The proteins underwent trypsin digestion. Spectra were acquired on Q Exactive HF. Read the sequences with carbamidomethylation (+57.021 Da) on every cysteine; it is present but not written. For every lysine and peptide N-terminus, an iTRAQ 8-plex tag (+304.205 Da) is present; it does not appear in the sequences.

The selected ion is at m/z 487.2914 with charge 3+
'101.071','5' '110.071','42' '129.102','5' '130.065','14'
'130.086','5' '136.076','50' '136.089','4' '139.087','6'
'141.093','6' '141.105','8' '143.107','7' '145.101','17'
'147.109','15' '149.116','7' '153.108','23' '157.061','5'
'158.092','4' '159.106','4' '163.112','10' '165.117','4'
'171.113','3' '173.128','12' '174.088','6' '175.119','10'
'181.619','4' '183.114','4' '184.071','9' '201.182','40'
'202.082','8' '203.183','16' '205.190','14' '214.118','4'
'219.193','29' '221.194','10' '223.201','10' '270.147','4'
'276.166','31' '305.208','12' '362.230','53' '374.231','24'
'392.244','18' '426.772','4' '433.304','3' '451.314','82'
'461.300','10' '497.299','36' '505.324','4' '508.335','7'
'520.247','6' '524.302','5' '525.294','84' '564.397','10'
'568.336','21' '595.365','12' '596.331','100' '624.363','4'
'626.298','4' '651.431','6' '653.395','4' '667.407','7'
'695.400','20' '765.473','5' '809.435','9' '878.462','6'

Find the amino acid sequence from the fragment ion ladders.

A precursor at m/z 487.2914 with charge 3+ means a neutral mass of 1458.852 Da.

Series: y; read from: C-terminus; start: water plus a proton (19.018):
y1 451.314: +432.296 = K(+304.21)
y2 564.397: +113.083 = L/I
y3 651.431: +87.034 = S
y4 765.473: +114.042 = N
The whole peptide (MH+) lies 694.39 above the last y ion, matching a gap that this step does not resolve

b ions in order from the N-terminus, measured from a proton (1.007):
b1 362.230: +361.223 = G with the terminal +304.21
b2 525.294: +163.064 = Y
b3 596.331: +71.037 = A
b4 695.400: +99.069 = V
b5 809.435: +114.035 = N
From the last b ion up to MH+ less water: 632.41 = a gap that this step does not resolve

Sequence matched: GYAVNSIK (theoretical mass 1458.866 Da). The ladders do not distinguish L from I.

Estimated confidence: secure, 99%
Annotated peaks:
y1 451.314
y2 564.397
y3 651.431
y4 765.473
b1 362.230
b2 525.294
b3 596.331
b4 695.400
b5 809.435
y1-H2O 433.304
y4-H2O²⁺ 374.231
b6-H2O 878.462
a2 497.299
a3 568.336
a4 667.407
int AV 171.113
int NS-CO 174.088
int NS-H2O 184.071
int NS 202.082
int VN 214.118
imm. Y 136.076
tag ion 305.208